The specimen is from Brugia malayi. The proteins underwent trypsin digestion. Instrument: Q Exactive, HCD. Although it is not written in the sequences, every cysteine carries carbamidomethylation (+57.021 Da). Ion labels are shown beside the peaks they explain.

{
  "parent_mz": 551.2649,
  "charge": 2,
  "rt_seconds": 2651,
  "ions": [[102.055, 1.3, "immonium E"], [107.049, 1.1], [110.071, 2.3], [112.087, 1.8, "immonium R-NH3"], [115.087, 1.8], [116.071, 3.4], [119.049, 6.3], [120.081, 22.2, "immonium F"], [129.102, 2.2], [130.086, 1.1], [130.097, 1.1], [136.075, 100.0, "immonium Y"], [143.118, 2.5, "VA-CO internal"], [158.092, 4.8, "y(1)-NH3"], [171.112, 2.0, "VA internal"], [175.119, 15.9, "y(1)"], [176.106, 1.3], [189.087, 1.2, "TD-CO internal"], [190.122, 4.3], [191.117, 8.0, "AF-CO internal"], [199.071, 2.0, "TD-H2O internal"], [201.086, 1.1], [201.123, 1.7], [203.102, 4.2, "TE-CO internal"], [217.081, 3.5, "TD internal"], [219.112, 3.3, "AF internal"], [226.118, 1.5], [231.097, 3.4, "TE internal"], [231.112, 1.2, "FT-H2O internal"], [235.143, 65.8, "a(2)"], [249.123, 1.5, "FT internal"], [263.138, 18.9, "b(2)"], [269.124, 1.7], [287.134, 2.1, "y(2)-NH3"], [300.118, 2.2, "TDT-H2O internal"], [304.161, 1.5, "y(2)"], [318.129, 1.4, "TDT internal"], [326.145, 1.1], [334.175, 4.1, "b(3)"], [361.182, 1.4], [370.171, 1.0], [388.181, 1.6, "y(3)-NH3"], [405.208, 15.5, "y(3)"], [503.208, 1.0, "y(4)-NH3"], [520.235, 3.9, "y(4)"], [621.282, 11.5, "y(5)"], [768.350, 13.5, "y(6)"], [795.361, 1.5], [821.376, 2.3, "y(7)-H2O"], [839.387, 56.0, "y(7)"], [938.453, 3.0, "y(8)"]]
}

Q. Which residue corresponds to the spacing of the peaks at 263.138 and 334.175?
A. The distance between the peaks is 71.037, which fits the residue mass of alanine (A), 71.037.

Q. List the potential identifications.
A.
1. YVAFTDTER - 99%

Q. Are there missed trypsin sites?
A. There are none.

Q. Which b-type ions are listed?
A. b2 and b3.